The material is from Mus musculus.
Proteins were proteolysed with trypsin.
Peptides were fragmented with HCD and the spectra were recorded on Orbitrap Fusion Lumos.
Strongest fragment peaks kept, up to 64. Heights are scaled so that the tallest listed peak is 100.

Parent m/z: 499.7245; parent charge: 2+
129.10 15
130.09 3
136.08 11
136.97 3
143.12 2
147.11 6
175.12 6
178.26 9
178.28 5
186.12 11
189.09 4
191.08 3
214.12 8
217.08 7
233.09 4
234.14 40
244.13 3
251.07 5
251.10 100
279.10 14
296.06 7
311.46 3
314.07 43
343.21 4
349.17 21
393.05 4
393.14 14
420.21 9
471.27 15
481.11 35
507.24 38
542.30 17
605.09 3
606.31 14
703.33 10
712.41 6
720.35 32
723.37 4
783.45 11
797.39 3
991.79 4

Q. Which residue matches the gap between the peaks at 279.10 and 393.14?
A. The spacing of 114.04 matches asparagine (N), whose residue mass is 114.04.

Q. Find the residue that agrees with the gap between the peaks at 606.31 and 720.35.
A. A residue mass of 114.04, that of asparagine (N), matches the observed gap of 114.04.

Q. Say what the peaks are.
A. 129.10 -> y1-H2O; 130.09 -> y1-NH3; 136.08 -> imm. Y; 147.11 -> y1; 186.12 -> NV-CO internal; 214.12 -> NV internal; 234.14 -> y2; 251.10 -> a2; 279.10 -> b2; 349.17 -> y3; 393.14 -> b3; 420.21 -> y4; 507.24 -> y5; 606.31 -> y6; 703.33 -> y7-NH3; 720.35 -> y7

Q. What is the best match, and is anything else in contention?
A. DYNVSAN(+0.98)SK (confidence 99%)